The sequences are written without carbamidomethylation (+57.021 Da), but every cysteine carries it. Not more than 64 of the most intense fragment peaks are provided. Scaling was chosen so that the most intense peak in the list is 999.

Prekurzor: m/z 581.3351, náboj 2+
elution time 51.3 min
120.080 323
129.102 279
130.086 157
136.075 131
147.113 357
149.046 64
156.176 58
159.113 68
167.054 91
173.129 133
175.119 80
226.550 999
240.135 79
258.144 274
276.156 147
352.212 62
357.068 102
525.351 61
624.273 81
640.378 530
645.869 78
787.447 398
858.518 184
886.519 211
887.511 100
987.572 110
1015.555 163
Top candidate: RIALADFVEK
Chance of being right: 99%
Modified residues: none
Formula: C53H88N14O15
Precursor error: +0.2 ppm
Bonds covered: 5 of 9
Neutral mass: 1160.656 Da
Order not shown by the fragments: R1-A5
Assigned peaks:
- immonium F, 120.080
- y1-H2O, 129.102
- y1-NH3, 130.086
- y1, 147.113
- y2-H2O, 258.144
- y2, 276.156
- b5, 525.351
- b6, 640.378
- b7, 787.447
- a8, 858.518
- b8, 886.519
- b9, 1015.555

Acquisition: The sample analysed here came from Fomitopsis pinicola. For digestion, trypsin was used. The measurements were made on Orbitrap Exploris 480.